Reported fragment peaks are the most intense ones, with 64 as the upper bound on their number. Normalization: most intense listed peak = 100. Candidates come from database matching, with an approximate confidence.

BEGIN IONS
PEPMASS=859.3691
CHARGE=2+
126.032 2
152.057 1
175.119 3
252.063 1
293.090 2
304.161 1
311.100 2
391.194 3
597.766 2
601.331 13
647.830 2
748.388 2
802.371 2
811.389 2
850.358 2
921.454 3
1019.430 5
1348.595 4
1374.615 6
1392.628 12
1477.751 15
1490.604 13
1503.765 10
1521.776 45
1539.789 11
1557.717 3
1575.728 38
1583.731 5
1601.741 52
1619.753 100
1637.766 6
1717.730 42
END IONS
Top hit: GGIPTS(+79.97)SRNS(+79.97)PISER
P(correct): 40%
Alternative assignments: GGIPTSS(+79.97)RNS(+79.97)PISER, 40%; GGIPTS(+79.97)S(+79.97)RNSPISER, 5%
The fragments leave the site open.
Source protein: Membrane-associated guanylate kinase, WW and PDZ domain-containing protein 2-like (A0A913XPW5); Protein's organism: Exaiptasia diaphana
Peak labels for the first candidate:
  175.12 y1
  304.16 y2
  391.19 y3
  601.33 y5
  1490.60 y12
  597.77 y10-98^2+
  1392.63 y12-98
  1019.43 b10-98
  850.36 precursor-18^2+
  1717.73 precursor

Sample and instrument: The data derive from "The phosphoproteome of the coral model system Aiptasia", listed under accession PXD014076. The sample is from Exaiptasia diaphana. Sample details: material: whole anemones; extract: TiO2 phosphopeptide enrichment after high pH fractionation. Proteins were digested with trypsin. Peaks come from MaxQuant's processed lists, in which most multiply charged fragments are given as 1+.